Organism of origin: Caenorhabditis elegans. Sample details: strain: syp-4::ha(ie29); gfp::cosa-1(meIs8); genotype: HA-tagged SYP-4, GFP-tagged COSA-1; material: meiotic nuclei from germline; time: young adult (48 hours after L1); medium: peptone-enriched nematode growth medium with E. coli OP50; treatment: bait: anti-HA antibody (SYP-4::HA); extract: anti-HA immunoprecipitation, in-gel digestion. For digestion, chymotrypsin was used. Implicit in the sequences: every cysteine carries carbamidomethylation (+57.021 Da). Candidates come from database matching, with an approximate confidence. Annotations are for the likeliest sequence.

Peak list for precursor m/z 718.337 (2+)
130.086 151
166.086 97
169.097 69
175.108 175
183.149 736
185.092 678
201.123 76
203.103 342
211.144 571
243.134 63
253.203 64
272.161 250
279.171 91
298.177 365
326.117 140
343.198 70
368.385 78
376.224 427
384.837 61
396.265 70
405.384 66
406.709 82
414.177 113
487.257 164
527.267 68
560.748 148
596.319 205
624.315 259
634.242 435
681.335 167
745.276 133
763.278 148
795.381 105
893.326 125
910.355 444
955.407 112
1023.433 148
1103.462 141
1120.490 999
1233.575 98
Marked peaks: 166.086 = y1 | 326.117 = y2 | 634.242 = y5 | 763.278 = y6 | 910.355 = y7 | 1023.433 = y8 | 1120.490 = y9 | 560.748 = y9²⁺ | 1233.575 = y10 | 203.103 = b2 | 745.276 = y6-H2O | 893.326 = y7-NH3 | 1103.462 = y9-NH3 | 185.092 = b2-H2O | 298.177 = b3-H2O | 175.108 = a2 | 183.149 = internal LP-CO | 211.144 = internal LP | 414.177 = internal FEH | 487.257 = internal PIFE | 624.315 = internal PIFEH | 681.335 = internal PIFEHG
First choice: TTLPIFEHGNCF
Confidence: 99%
PTMs: only the fixed ones | Monoisotopic mass: 1434.6602 Da | Intensity explained: 76% | Cleavages seen: 8 of 11 | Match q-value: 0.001 | Protein match: Fatty Acid CoA Synthetase family (acs-10, O02200) | Order not fixed by the main ion series: H8-N10